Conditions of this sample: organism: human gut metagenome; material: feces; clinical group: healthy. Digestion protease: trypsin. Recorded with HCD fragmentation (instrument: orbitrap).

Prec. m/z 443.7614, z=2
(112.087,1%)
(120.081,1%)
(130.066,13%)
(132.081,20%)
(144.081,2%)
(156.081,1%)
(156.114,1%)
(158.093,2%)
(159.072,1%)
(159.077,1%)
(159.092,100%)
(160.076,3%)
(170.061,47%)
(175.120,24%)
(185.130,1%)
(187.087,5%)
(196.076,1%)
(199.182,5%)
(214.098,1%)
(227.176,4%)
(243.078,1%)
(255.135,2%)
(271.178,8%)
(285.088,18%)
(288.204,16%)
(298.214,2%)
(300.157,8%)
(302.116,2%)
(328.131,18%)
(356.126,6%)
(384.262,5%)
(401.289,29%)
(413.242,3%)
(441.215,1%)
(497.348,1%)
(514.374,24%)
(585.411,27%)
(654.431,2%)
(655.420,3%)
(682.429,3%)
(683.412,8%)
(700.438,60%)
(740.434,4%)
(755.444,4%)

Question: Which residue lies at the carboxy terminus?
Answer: Arginine (R).

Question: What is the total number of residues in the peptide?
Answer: 7 amino acid residues.

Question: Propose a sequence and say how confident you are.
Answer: WN(+0.98)ALLLR
Conf.: 99%

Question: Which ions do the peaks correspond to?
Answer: y1+ at 175.120; y2+ at 288.204; y3+ at 401.289; y4+ at 514.374; y5+ at 585.411; y6+ at 700.438; b2+ at 302.116; y1-NH3+ at 158.093; y2-NH3+ at 271.178; y3-NH3+ at 384.262; y4-NH3+ at 497.348; y6-NH3+ at 683.412; b2-NH3+ at 285.088; b3-NH3+ at 356.126; internal AL at 185.130; internal LL-CO at 199.182; internal LL at 227.176; internal ALL at 298.214; internal N(+0.98)AL at 300.157; internal N(+0.98)ALL at 413.242; immonium R-NH3 at 112.087; immonium W at 159.092

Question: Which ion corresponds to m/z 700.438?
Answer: The peak at m/z 700.438 is the ion y6+, which here means the last 6 residues (NALLLR), charge 1+.